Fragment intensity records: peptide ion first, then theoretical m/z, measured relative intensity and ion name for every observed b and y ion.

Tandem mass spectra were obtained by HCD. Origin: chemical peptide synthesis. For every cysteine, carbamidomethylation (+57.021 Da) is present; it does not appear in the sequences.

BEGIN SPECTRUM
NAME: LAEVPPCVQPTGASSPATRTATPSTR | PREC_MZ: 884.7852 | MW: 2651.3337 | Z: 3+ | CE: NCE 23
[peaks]
185.128 / 65 "b2"
314.171 / 237 "b3"
413.239 / 155 "b4"
510.292 / 20 "b5"
829.926 / 49 "y17++"
893.956 / 39 "y18++"
943.490 / 17 "y19++"
1023.505 / 9 "y20++"
1072.032 / 138 "y21++"
1120.558 / 999 "y22++"
1170.092 / 35 "y23++"
1234.614 / 17 "y24++"
END SPECTRUM

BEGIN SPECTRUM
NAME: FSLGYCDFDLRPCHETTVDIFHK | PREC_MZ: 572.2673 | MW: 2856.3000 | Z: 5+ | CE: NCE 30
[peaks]
147.113 / 237 "y1"
235.108 / 775 "b2"
272.666 / 154 "y4++"
284.172 / 407 "y2"
330.179 / 376 "y5++"
379.713 / 35 "y6++"
405.213 / 219 "b4"
430.237 / 47 "y7++"
431.240 / 415 "y3"
480.761 / 53 "y8++"
544.324 / 419 "y4"
568.277 / 137 "b5"
584.966 / 660 "y14+++"
613.812 / 87 "y10++"
623.309 / 262 "y15+++"
659.351 / 450 "y5"
672.332 / 503 "y16+++"
710.674 / 828 "y17+++"
736.337 / 110 "b12++"
742.354 / 202 "y12++"
764.018 / 999 "y18+++"
818.372 / 272 "y19+++"
820.404 / 159 "y13++"
837.379 / 688 "y20+++"
843.334 / 84 "b7"
859.467 / 267 "y7"
876.946 / 207 "y14++"
934.460 / 184 "y15++"
960.515 / 322 "y8"
1007.994 / 116 "y16++"
1065.507 / 176 "y17++"
1089.557 / 93 "y9"
1145.523 / 141 "y18++"
END SPECTRUM

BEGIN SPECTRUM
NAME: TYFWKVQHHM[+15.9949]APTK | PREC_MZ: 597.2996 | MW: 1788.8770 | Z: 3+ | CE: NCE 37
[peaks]
147.113 / 608 "y1"
248.160 / 230 "y2"
265.118 / 999 "b2"
345.213 / 959 "y3"
416.250 / 330 "y4"
419.205 / 94 "y7++"
532.769 / 133 "y9++"
563.286 / 272 "y5"
596.816 / 694 "y10++"
689.856 / 216 "y11++"
700.345 / 394 "y6"
763.390 / 310 "y12++"
837.404 / 298 "y7"
1064.531 / 258 "y9"
END SPECTRUM

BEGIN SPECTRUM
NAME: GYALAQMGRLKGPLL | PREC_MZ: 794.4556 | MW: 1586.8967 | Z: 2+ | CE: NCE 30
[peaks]
132.102 / 10 "y1"
221.092 / 365 "b2"
245.186 / 60 "y2"
292.129 / 999 "b3"
342.239 / 203 "y3"
399.260 / 295 "y4"
405.213 / 180 "b4"
476.250 / 163 "b5"
492.805 / 17 "y9++"
527.355 / 102 "y5"
556.834 / 51 "y10++"
592.353 / 229 "y11++"
604.309 / 47 "b6"
623.840 / 77 "b12++"
640.439 / 39 "y6"
648.895 / 254 "y12++"
672.366 / 52 "b13++"
684.413 / 266 "y13++"
728.908 / 67 "b14++"
735.349 / 41 "b7"
765.945 / 30 "y14++"
796.540 / 43 "y7"
853.562 / 335 "y8"
948.472 / 91 "b9"
984.602 / 361 "y9"
1061.556 / 86 "b10"
1112.661 / 378 "y10"
1183.698 / 548 "y11"
1189.651 / 476 "b11"
1246.672 / 172 "b12"
1296.782 / 115 "y12"
1367.819 / 62 "y13"
END SPECTRUM

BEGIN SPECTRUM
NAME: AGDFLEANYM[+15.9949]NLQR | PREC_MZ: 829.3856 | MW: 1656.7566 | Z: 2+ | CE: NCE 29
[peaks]
129.066 / 62 "b2"
175.119 / 190 "y1"
244.093 / 780 "b3"
303.178 / 225 "y2"
391.161 / 281 "b4"
416.262 / 96 "y3"
504.245 / 205 "b5"
530.305 / 231 "y4"
633.288 / 109 "b6"
634.309 / 24 "y10++"
677.340 / 273 "y5"
704.325 / 65 "b7"
707.843 / 8 "y11++"
818.368 / 10 "b8"
840.403 / 339 "y6"
954.446 / 567 "y7"
981.431 / 41 "b9"
1025.483 / 872 "y8"
1154.526 / 999 "y9"
1267.610 / 285 "y10"
1414.678 / 9 "y11"
END SPECTRUM

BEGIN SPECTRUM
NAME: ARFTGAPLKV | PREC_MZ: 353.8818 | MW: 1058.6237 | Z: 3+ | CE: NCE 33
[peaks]
118.086 / 39 "y1"
228.146 / 199 "b2"
228.663 / 430 "y4++"
246.181 / 702 "y2"
267.145 / 9 "b5++"
359.265 / 207 "y3"
375.214 / 45 "b3"
456.318 / 319 "y4"
476.262 / 52 "b4"
527.355 / 14 "y5"
533.283 / 999 "b5"
584.377 / 14 "y6"
604.320 / 129 "b6"
END SPECTRUM

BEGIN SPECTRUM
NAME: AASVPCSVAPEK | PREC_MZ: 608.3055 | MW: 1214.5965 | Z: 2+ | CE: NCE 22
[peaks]
143.081 / 51 "b2"
147.113 / 9 "y1"
230.114 / 93 "b3"
276.155 / 2 "y2"
329.182 / 159 "b4"
373.208 / 75 "y3"
426.235 / 3 "b5"
444.218 / 419 "y8++"
493.752 / 55 "y9++"
537.268 / 29 "y10++"
543.314 / 5 "y5"
572.787 / 11 "y11++"
586.265 / 4 "b6"
630.346 / 9 "y6"
772.366 / 11 "b8"
790.376 / 15 "y7"
843.403 / 21 "b9"
887.429 / 999 "y8"
986.498 / 28 "y9"
1069.498 / 4 "b11"
1073.530 / 53 "y10"
END SPECTRUM

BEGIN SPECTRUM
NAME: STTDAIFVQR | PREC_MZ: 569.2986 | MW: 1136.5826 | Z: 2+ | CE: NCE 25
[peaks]
175.119 / 75 "y1"
189.087 / 336 "b2"
290.135 / 13 "b3"
303.178 / 152 "y2"
331.703 / 4 "y5++"
367.221 / 9 "y6++"
402.246 / 238 "y3"
405.162 / 110 "b4"
424.735 / 4 "y7++"
475.259 / 124 "y8++"
476.199 / 192 "b5"
525.783 / 23 "y9++"
549.314 / 999 "y4"
589.283 / 73 "b6"
662.398 / 500 "y5"
733.436 / 308 "y6"
736.351 / 18 "b7"
835.420 / 8 "b8"
848.462 / 306 "y7"
949.510 / 400 "y8"
963.478 / 2 "b9"
1050.558 / 4 "y9"
END SPECTRUM

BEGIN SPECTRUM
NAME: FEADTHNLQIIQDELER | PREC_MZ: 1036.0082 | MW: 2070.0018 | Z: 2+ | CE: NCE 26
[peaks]
175.119 / 351 "y1"
277.118 / 81 "b2"
417.246 / 93 "y3"
463.182 / 82 "b4"
546.288 / 554 "y4"
564.230 / 71 "b5"
661.315 / 192 "y5"
701.289 / 524 "b6"
754.397 / 499 "y12++"
789.374 / 556 "y6"
804.921 / 999 "y13++"
815.332 / 486 "b7"
862.434 / 279 "y14++"
897.953 / 910 "y15++"
902.458 / 869 "y7"
928.416 / 623 "b8"
962.474 / 91 "y16++"
1015.542 / 568 "y8"
1056.474 / 435 "b9"
1143.600 / 843 "y9"
1169.559 / 449 "b10"
1256.684 / 519 "y10"
1282.643 / 315 "b11"
1370.727 / 669 "y11"
1507.786 / 178 "y12"
END SPECTRUM